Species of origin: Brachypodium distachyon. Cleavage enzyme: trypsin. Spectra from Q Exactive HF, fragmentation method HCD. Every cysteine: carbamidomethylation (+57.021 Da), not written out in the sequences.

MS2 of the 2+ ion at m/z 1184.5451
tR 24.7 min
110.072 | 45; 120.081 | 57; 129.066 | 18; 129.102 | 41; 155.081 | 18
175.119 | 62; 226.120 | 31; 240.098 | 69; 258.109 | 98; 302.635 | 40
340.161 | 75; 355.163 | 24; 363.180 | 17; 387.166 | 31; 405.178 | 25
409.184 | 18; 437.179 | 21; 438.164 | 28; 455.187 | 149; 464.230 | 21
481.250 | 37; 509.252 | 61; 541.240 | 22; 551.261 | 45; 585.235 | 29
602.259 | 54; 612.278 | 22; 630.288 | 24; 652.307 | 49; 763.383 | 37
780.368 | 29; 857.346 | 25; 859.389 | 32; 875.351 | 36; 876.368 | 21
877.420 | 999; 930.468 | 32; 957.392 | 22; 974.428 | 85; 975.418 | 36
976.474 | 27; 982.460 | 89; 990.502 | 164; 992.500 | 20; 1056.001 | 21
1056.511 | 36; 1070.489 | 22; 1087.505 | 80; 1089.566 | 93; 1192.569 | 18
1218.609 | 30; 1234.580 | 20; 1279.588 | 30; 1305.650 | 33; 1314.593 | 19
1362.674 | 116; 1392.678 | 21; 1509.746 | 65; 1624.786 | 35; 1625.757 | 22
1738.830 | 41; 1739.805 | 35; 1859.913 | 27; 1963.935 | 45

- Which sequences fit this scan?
  EQFPGANDFGSEVIPGATSTGMR
Conf.: firm

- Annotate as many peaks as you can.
  y1+ +R at 175.119, y3+ +GM at 363.180, y4+ +T at 464.230, y5+ +S at 551.261, y6+ +T at 652.307, y8+ +GA at 780.368, y9+ +P at 877.420, y10+ +I at 990.502, y11+ +V at 1089.566, y12+ +E at 1218.609, y13+ +S at 1305.650, y14+ +G at 1362.674, y15+ +F at 1509.746, y16+ +D at 1624.786, y17+ +N at 1738.830, y20+ +PGA at 1963.935, y20++ at 982.460, y21++ +F at 1056.001, b2+ +EQ at 258.109, b3+ +F at 405.178, b6+ +PGA at 630.288, b2-H2O+ at 240.098, b3-H2O+ at 387.166, b5-H2O+ at 541.240, b6-H2O+ at 612.278, int(GA) at 129.066, int(PG) at 155.081, int(PGA) at 226.120, int(PGAN) at 340.161, int(PGAND) at 455.187, int(PGANDF) at 602.259, immonium F at 120.081, y21++ iso1 at 1056.511

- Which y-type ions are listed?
  y1, y3, y4, y5, y6, y8, y9, y10, y11, y12, y13, y14, y15, y16, y17, y20 and y21.

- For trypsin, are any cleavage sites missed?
  Count: 0.

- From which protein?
  Glucose-1-phosphate adenylyltransferase (LOC100832788, I1I399), residues 312 to 334.

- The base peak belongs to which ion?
  mz=877.420; ion=y9+; description=the last 9 residues (PGATSTGMR), charge 1+